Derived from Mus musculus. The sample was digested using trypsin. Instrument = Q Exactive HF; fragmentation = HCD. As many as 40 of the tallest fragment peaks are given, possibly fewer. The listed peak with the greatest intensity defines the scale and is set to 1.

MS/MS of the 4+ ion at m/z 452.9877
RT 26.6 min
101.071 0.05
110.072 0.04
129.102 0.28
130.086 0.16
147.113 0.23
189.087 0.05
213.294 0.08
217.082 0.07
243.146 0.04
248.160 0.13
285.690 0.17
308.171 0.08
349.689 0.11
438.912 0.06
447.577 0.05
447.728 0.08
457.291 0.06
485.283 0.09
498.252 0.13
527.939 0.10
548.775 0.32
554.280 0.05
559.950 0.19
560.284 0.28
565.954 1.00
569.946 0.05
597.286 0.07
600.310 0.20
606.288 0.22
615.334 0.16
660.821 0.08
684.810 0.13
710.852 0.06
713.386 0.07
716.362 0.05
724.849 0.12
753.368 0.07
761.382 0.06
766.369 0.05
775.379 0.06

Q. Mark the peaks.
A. 147.11: y1, 248.16: y2, 447.73: y8^2+, 498.25: y9^2+, 548.78: y10^2+, 606.29: y11^2+, 527.94: y14^3+, 565.95: y15^3+, 485.28: b4, 243.15: b4^2+, 129.10: y1-H2O, 130.09: y1-NH3, 597.29: y11-H2O^2+, 457.29: a4, 189.09: internal DT-CO, 217.08: internal DT, 101.07: imm(Q)

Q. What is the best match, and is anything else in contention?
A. INRTLDTTGRMSSQTK
Match probability: 0.99

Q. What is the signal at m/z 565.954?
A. At m/z 565.954: y15^3+, corresponding to the last 15 residues (NRTLDTTGRMSSQTK), charge 3+.

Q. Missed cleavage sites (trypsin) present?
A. missed=2; after R3 and R10.

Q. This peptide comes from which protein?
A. Carnitine O-palmitoyltransferase 1, liver isoform (Cpt1a, P97742), residues 87 to 102.